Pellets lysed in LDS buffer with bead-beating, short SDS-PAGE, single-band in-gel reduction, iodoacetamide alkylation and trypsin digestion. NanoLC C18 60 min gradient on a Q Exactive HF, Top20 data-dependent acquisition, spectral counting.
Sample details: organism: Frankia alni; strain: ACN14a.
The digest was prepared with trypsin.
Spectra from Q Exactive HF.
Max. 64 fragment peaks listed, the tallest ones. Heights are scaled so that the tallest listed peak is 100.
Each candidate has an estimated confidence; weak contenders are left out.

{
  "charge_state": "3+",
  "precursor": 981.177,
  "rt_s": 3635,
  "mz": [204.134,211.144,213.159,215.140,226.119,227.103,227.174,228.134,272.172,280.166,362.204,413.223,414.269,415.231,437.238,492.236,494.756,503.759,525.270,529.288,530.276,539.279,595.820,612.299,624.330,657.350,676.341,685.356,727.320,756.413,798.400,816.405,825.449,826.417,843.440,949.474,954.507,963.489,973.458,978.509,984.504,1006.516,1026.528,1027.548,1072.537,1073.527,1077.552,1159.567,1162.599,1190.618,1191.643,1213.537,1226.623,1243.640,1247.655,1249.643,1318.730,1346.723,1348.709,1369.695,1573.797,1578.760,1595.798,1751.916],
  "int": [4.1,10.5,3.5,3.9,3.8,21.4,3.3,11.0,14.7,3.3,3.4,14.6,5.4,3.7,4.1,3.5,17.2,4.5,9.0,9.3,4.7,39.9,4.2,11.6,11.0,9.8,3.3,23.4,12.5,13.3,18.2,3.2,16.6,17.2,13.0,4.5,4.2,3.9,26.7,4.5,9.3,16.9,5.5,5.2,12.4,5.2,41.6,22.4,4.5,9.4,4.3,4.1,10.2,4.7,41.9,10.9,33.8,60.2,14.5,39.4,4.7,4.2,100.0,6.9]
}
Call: RC[Carbamidomethyl]IVQVSYAIGVPEPLSVFVDSYGTGK (0.99)
Modifications: carbamidomethylation on C2 | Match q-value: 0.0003
Assignments: {"y(15)": 1595.80, "b(12)": 1346.72, "b(11)": 1247.66, "b(9)": 1077.55, "b(9)^2": 539.28, "y(13)": 1369.70, "a(12)": 1318.73, "y(9)": 973.46, "y(13)^2": 685.36, "y(11)": 1159.57, "PE internal": 227.10, "y(15)^2": 798.40, "b(8)-H2O^2": 494.76, "b(7)-NH3": 826.42, "b(8)": 1006.52, "b(7)-H2O": 825.45, "b(7)-H2O^2": 413.22, "b(6)": 756.41, "b(7)": 843.44, "y(7)": 727.32, "y(10)": 1072.54, "y(6)": 612.30, "b(11)^2": 624.33, "VQ internal": 228.13, "PL internal": 211.14, "b(5)": 657.35, "b(10)": 1190.62, "b(4)": 529.29, "y(5)": 525.27, "b(9)-H2O^2": 530.28, "b(8)^2": 503.76, "y(15)-NH3": 1578.76, "b(10)^2": 595.82, "PEPL internal": 437.24, "y(2)": 204.13, "IV internal": 213.16, "y(4)": 362.20, "y(13)-H2O^2": 676.34}